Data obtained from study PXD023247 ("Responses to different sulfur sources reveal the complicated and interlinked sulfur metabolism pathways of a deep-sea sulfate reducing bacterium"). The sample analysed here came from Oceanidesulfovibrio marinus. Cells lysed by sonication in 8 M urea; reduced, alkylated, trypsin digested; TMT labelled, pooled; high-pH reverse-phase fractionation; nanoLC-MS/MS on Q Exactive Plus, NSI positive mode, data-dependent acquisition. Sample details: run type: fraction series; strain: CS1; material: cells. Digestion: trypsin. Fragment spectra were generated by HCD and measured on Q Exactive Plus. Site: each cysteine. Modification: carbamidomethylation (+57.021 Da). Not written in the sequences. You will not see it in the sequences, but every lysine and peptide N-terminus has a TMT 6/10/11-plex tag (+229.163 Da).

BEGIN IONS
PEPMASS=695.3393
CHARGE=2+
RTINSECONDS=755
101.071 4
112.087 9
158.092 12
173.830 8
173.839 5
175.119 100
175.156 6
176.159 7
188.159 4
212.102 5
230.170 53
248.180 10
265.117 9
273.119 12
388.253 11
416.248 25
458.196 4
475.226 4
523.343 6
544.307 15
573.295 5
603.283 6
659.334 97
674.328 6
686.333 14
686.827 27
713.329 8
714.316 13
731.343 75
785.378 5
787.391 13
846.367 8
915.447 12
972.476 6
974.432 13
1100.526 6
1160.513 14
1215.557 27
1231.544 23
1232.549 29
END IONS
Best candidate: WQDQQGQDR, high, 99%
PTMs: only the fixed ones
Molecular formula: C55[13C]4H89N18[15N]O20
Theoretical neutral mass: 1388.6636 Da
Share of listed intensity explained: 80%
Measured neutral mass: 1388.664 Da
Order not fixed by the main ion series: none
Explained peaks: y1 (175.119) | y4 (475.226) | y5 (603.283) | y6 (731.343) | y7 (846.367) | y8 (974.432) | b1 (416.248) | b2 (544.307) | b3 (659.334) | b4 (787.391) | b5 (915.447) | b6 (972.476) | b7 (1100.526) | b8 (1215.557) | y1-NH3 (158.092) | y2-NH3 (273.119) | y4-NH3 (458.196) | y6-H2O (713.329) | y6-NH3 (714.316) | a1 (388.253) | prec-H2O^2 (686.333) | prec-NH3^2 (686.827) | immonium Q (101.071) | immonium R-NH3 (112.087) | whole tag (230.170)